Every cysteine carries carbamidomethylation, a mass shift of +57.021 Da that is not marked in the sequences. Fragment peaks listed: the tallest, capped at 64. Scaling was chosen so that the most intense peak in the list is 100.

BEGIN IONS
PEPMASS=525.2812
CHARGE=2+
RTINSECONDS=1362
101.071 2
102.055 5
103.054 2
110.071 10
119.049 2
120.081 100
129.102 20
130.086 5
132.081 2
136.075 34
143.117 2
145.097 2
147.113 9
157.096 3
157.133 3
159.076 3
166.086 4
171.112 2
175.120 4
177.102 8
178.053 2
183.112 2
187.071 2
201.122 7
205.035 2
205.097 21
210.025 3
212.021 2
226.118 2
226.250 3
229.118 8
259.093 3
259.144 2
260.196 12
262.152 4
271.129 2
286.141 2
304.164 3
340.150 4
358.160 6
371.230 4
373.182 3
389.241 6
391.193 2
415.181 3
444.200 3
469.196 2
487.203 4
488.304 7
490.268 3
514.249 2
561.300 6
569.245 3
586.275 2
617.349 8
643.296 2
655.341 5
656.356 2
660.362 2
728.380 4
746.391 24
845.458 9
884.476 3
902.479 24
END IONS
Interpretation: FGVEEVELK
Assignment confidence: secure
PTMs: none
Chemical formula: C48H76N10O16
Calculated monoisotopic mass: 1048.5441 Da
Precursor error: +3.6 ppm
Explained intensity: 71%
Bond coverage: 8 of 8
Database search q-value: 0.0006
Measured neutral mass: 1048.548 Da
Stretches of unproven order: none
Peaks accounted for: {"imm. F": 120.081, "y8": 902.479, "y6": 746.391, "b2": 205.097, "y1-H2O": 129.102, "y2": 260.196, "y7": 845.458, "y1": 147.113, "y5": 617.349, "a2": 177.102, "internal VE": 229.118, "y4": 488.304, "internal VE-CO": 201.122, "internal VEE": 358.160, "y3": 389.241, "imm. E": 102.055, "y1-NH3": 130.086, "y3-H2O": 371.230, "y6-H2O": 728.380, "internal VEE-H2O": 340.150, "internal EEVE": 487.203, "internal GV": 157.096, "internal EE": 259.093, "b3": 304.164, "internal GVEE": 415.181, "y8-H2O": 884.476, "internal GVE": 286.141}

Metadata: The peptides result from digestion with trypsin. Spectrometer: Orbitrap Exploris 480.